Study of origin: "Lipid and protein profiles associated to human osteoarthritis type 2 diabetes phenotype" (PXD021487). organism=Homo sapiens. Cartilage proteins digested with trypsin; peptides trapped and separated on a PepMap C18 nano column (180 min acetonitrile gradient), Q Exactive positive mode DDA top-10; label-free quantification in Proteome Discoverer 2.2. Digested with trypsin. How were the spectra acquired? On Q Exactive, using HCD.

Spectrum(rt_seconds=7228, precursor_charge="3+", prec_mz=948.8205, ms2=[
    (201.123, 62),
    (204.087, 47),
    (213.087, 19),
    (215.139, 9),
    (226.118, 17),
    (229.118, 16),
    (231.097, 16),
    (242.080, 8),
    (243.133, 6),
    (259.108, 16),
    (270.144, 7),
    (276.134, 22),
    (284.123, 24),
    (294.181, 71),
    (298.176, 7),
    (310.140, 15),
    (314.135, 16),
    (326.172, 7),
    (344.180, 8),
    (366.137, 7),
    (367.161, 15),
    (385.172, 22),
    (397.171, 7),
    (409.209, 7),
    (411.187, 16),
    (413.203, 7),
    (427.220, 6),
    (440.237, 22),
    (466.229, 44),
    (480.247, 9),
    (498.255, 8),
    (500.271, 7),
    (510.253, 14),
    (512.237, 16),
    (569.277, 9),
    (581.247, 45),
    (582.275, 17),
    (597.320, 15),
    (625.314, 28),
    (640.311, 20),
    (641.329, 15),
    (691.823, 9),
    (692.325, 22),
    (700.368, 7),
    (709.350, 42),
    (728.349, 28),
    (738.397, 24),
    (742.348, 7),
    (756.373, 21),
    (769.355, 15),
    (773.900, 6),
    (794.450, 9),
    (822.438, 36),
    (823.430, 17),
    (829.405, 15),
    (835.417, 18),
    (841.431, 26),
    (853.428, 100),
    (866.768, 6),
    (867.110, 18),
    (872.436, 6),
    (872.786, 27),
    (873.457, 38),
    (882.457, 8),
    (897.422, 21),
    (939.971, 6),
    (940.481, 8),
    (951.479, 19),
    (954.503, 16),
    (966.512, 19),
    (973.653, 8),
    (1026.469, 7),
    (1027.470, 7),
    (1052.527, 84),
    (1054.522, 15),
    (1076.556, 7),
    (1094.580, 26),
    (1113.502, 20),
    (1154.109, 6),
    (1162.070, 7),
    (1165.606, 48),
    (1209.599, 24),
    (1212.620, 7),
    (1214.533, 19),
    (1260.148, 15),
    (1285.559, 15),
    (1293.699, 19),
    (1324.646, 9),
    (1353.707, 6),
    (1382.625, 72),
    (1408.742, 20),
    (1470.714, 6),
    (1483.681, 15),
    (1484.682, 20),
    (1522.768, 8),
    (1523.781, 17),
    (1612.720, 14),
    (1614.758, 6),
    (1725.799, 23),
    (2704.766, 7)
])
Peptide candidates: {"DLPPDTTLLDLQNN[Deamidated]KITEIKDGDFK": "80%", "DLPPDTTLLDLQN[Deamidated]NKITEIKDGDFK": "20%"}
Taxon: Homo sapiens
Neutral mass: 2843.440 Da
Explained peaks for the leading candidate:
mz,ion
201.123,a2
213.087,internal PD
215.139,internal TL
229.118,b2
231.097,internal TE
243.133,internal EI
294.181,y2
298.176,a3
310.140,internal PPD
314.135,internal PDT
326.172,b3
344.180,internal ITE
409.209,y3
411.187,internal PPDT
466.229,y4
512.237,internal PPDTT
581.247,y5
625.314,internal PPDTTL
692.325,y6-NH3
709.350,y6
822.438,y7
835.417,b8-H2O
853.428,b8
872.786,y23+++
873.457,y15-H2O++
882.457,y15++
939.971,y16++
940.481,y16++ isotope
951.479,y8
966.512,b9
1052.527,y9
1094.580,y19-H2O++
1154.109,y20++
1165.606,y10
1260.148,y22++
1293.699,y11
1408.742,y12
1522.768,y13